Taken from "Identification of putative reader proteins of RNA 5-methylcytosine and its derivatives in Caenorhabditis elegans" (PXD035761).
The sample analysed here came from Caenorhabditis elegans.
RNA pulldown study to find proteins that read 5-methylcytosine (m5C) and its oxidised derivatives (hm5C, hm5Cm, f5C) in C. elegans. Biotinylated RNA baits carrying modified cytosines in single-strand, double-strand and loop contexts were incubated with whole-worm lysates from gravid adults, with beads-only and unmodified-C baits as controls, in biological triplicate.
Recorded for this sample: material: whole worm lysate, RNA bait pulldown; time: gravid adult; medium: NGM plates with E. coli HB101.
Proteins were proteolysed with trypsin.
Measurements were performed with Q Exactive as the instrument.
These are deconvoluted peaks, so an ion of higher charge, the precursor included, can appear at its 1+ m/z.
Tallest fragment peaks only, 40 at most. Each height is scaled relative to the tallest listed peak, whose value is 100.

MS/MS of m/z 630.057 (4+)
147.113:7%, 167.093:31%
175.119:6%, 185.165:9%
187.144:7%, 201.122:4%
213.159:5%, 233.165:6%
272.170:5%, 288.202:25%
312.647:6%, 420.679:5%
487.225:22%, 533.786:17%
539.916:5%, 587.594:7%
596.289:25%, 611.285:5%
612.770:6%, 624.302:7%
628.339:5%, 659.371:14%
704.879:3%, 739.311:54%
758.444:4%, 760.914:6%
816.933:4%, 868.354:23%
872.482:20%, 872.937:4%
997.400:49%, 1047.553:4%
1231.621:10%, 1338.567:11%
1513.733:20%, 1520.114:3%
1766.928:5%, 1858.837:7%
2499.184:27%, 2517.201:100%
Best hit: RSQDHDEEINNLH[Carbamidomethyl]NVIEELR (fairly confident, 90%)
Mods: carbamidomethylation on H13
Molecular formula: C103H165N35O39
Matched intensity: 66%
Bond coverage: 13 of 19
Observed mass: 2516.199 Da
Marked peaks: y1+ 175.119, internal VI-CO 185.165, internal VI 213.159, y2+ 288.202, b5++ 312.647, b4+ 487.225, y8++ 533.786, b10++ 612.770, y5+ 659.371, b6+ 739.311, y6+ 758.444, y12++ 760.914, b7+ 868.354, y7+ 872.482, b8+ 997.400, b11+ 1338.567, b15+ 1858.837, precursor+ 2517.201